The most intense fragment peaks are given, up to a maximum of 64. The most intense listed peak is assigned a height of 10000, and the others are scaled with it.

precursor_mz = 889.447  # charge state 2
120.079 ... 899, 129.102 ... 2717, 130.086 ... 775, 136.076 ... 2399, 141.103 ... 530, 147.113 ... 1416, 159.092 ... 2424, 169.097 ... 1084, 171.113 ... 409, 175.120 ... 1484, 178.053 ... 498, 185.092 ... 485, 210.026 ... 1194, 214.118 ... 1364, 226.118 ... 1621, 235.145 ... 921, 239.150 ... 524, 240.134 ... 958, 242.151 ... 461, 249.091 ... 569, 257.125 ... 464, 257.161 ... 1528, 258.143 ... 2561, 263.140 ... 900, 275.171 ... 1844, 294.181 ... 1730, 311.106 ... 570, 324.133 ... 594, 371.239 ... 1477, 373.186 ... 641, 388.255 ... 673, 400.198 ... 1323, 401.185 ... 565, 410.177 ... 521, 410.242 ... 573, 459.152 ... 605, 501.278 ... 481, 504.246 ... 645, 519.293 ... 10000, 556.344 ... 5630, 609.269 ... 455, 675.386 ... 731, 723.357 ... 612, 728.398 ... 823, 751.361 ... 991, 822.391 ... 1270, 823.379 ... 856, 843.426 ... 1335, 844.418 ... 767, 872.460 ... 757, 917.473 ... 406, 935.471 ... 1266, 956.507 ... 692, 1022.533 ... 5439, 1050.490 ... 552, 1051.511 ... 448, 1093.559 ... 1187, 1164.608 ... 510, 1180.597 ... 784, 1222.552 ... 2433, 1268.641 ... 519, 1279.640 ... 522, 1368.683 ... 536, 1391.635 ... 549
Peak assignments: 147.11 y1, 275.17 y2, 388.26 y3, 556.34 y5, 728.40 y7, 843.43 y8, 956.51 y9, 1164.61 y11, 1279.64 y12, 214.12 b2, 400.20 b3, 751.36 b6, 822.39 b7, 935.47 b8, 1050.49 b9, 1222.55 b11, 129.10 y1-H2O, 130.09 y1-NH3, 257.16 y2-H2O, 258.14 y2-NH3, 917.47 b8-H2O, 723.36 a6, 324.13 internal DHA, 401.19 internal WVD, 410.24 internal PAIQ, 159.09 immonium W
Matches:
1) NVWVDHALN[Deamidated]GDPAIQK (99%)
Molecular formula: C79H120N22O25 | Monoisotopic mass: 1776.8795 Da | Explained intensity: 44% | Bonds covered: 12 of 15 | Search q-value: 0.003 | Observed mass: 1776.879 Da | Stretches of unproven order: N1-V2, G10-D11, P12-A13

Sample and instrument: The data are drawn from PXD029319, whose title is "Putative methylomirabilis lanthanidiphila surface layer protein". Biological source: Candidatus Methylomirabilis lanthanidiphila. The enzyme used for digestion was trypsin. Acquired on Q Exactive.